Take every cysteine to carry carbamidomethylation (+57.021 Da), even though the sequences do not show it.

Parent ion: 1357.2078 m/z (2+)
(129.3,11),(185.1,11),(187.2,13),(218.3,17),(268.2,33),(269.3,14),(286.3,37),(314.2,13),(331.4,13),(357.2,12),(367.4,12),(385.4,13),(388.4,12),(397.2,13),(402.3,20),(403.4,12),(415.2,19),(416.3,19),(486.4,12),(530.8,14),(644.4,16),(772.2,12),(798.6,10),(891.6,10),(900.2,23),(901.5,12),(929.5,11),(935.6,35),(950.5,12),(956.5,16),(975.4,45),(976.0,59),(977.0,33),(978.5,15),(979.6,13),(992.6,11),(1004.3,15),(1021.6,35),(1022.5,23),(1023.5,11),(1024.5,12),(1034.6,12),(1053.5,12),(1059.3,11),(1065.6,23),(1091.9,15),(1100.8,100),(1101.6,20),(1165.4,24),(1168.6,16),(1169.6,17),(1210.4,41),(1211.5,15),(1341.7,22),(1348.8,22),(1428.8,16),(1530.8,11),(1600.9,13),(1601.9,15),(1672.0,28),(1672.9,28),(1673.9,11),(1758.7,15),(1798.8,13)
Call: VSVVEPGNFIAATSLYSPESIQAIAK with a sodium ion in place of a proton (+21.982 Da); the site is not settled (confidence 0.90)
Annotation:
187.2	b2+
218.3	y2+
268.2	b3-H2O+
286.3	b3+
314.2	y3-NH3+
331.4	y3+
367.4	b4-H2O+
385.4	b4+
402.3	y4+
486.4	a5+
901.5	a9+
929.5	b9+
978.5	y9+
1024.5	b10-H2O+
1065.6	y10+
1100.8	y21++
1165.4	y22++
1341.7	y12+
1428.8	y13+
1600.9	y15+
1601.9	y15+ 13C
1672.0	y16+
1672.9	y16+ 13C

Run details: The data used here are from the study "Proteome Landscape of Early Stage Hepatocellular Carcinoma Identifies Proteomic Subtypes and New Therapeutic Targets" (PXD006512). The sample material stems from Homo sapiens. Protein cleavage by trypsin. Instrument: Orbitrap Fusion, HCD. The fragment scans are low resolution (about ±0.5 m/z).